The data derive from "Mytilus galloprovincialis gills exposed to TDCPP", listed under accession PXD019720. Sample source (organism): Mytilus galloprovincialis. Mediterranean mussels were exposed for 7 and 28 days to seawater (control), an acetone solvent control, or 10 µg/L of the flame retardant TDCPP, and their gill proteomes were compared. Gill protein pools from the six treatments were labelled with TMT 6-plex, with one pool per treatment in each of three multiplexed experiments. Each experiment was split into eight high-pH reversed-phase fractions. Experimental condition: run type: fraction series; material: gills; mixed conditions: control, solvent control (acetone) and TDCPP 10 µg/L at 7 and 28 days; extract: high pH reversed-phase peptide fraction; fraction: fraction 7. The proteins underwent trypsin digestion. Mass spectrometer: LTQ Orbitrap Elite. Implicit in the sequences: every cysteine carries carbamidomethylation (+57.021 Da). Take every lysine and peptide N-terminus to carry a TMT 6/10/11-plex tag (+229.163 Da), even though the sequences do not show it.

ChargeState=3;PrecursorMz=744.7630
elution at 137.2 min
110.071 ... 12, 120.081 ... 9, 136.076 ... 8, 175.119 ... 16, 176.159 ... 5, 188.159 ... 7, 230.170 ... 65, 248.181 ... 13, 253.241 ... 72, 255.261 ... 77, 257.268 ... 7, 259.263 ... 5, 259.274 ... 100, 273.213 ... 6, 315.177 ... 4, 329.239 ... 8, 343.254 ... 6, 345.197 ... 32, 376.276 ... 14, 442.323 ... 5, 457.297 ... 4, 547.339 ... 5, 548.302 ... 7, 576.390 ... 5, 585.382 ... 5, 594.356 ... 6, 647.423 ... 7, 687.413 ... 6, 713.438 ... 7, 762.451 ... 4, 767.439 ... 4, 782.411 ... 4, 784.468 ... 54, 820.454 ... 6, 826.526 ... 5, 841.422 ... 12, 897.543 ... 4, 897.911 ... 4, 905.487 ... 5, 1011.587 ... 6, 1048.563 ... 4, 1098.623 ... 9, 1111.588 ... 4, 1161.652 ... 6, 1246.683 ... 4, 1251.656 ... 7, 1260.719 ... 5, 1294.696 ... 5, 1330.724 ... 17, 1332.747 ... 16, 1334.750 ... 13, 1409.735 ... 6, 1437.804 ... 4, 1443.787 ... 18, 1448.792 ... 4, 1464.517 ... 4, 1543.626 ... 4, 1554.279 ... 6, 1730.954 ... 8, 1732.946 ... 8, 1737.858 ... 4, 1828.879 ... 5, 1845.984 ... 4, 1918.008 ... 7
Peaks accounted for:
  230.170 tag ion
  784.468 y7
  345.197 b1
  1443.787 y13
  175.119 y1
  120.081 immonium F
  1098.623 y10
  687.413 y6
  1011.587 y9
  1448.792 b9
  767.439 y7-NH3
  897.543 y8
Candidate sequences:
1) N(deam)SKPTFSNLPGTIQLR (near certain, 99%)
Precursor error: -0.4 ppm | Backbone bonds with an ion: 8 of 15 | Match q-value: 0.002 | Neutral mass: 2231.267 Da